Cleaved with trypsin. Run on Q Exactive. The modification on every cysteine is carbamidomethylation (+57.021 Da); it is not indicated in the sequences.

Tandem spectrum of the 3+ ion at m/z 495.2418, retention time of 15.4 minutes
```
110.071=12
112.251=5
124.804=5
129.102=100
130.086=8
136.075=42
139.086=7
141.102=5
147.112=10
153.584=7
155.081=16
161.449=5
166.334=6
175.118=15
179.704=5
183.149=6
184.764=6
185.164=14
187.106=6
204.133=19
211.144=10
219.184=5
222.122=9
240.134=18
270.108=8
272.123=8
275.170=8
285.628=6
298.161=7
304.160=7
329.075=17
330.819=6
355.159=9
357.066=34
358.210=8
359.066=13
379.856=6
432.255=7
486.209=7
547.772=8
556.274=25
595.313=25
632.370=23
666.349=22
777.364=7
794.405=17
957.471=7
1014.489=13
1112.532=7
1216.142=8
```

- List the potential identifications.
  EKDPGYQAYKER (very high)

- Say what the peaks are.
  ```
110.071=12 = unassigned
112.251=5 = unassigned
124.804=5 = unassigned
129.102=100 = unassigned
130.086=8 = unassigned
136.075=42 = imm(Y)
139.086=7 = unassigned
141.102=5 = unassigned
147.112=10 = unassigned
153.584=7 = unassigned
155.081=16 = unassigned
161.449=5 = unassigned
166.334=6 = unassigned
175.118=15 = y1
179.704=5 = unassigned
183.149=6 = unassigned
184.764=6 = unassigned
185.164=14 = unassigned
187.106=6 = unassigned
204.133=19 = unassigned
211.144=10 = unassigned
219.184=5 = unassigned
222.122=9 = unassigned
240.134=18 = b2-H2O
270.108=8 = int. DPG
272.123=8 = unassigned
275.170=8 = unassigned
285.628=6 = unassigned
298.161=7 = y4++
304.160=7 = y2
329.075=17 = unassigned
330.819=6 = unassigned
355.159=9 = b3-H2O
357.066=34 = unassigned
358.210=8 = unassigned
359.066=13 = unassigned
379.856=6 = unassigned
432.255=7 = y3
486.209=7 = unassigned
547.772=8 = unassigned
556.274=25 = y9++
595.313=25 = y4
632.370=23 = unassigned
666.349=22 = y5
777.364=7 = unassigned
794.405=17 = y6
957.471=7 = y7
1014.489=13 = y8
1112.532=7 = unassigned
1216.142=8 = unassigned
```

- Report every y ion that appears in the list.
  y1, y2, y3, y4, y5, y6, y7, y8 and y9.

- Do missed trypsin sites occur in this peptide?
  Yes, 2: after K2 and K10.